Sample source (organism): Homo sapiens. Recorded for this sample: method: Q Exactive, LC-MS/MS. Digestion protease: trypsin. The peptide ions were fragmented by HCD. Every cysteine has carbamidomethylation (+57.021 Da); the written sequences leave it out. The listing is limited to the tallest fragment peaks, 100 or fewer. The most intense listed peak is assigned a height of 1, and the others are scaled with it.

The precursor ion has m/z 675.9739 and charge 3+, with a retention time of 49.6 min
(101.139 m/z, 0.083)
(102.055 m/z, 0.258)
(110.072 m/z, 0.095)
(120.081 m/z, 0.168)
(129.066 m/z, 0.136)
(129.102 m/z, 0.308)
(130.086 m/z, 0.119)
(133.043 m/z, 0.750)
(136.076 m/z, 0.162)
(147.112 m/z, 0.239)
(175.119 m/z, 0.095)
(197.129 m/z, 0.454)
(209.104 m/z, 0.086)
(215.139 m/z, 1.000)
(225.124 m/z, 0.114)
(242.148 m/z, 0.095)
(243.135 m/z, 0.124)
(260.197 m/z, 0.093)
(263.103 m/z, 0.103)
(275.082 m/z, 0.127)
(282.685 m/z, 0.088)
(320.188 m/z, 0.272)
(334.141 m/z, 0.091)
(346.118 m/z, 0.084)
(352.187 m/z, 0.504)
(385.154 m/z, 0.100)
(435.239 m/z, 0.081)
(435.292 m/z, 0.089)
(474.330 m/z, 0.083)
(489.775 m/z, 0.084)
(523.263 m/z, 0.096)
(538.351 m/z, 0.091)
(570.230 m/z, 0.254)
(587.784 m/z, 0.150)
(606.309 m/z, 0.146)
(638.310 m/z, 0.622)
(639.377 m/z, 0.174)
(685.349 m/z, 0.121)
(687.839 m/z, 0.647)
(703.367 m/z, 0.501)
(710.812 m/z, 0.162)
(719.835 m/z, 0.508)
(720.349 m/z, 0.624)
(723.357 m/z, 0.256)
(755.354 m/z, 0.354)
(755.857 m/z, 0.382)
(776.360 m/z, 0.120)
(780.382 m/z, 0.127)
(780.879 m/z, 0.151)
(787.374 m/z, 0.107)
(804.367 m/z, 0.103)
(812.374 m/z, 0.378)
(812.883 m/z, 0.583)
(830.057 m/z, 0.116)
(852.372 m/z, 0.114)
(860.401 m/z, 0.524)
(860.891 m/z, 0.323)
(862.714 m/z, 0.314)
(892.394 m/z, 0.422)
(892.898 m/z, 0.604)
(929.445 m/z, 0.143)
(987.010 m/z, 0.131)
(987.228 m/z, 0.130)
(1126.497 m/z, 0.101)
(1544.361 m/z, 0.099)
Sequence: EICNAYTELNDPM[Oxidation]RQR (confidence 99%)
PTMs: oxidation on M13
Elemental formula: C82H132N26O30S2
Calculated monoisotopic mass: 2024.9044 Da
Precursor error: -2.2 ppm
Intensity explained: 61%
Backbone bonds with an ion: 10 of 15
Protein: Lysine--tRNA ligase (KARS1, Q15046)
Protein positions: 494-509
Organism: Homo sapiens
Annotation:
| m/z | ion |
|---|---|
| 102.055 | a1+ |
| 133.043 | imm C(cam) |
| 136.076 | imm Y |
| 175.119 | y1+ |
| 215.139 | a2+ |
| 225.124 | b2-H2O+ |
| 243.135 | b2+ |
| 320.188 | y5-CH4SO++ |
| 346.118 | int(CNA) |
| 352.187 | y5++ |
| 385.154 | b3-H2O+ |
| 523.263 | y8++ |
| 570.230 | b5-H2O+ |
| 587.784 | y9++ |
| 606.309 | y4+ |
| 638.310 | y10++ |
| 687.839 | y11-CH4SO++ |
| 703.367 | y5+ |
| 719.835 | y11++ |
| 723.357 | y12-CH4SO++ |
| 755.354 | y12++ |
| 755.857 | y12++ M+1 |
| 780.382 | y13-CH4SO++ |
| 780.879 | y13-CH4SO++ M+1 |
| 812.374 | y13++ |
| 860.401 | y14-CH4SO++ |
| 892.394 | y14++ |
| 892.898 | y14++ M+1 |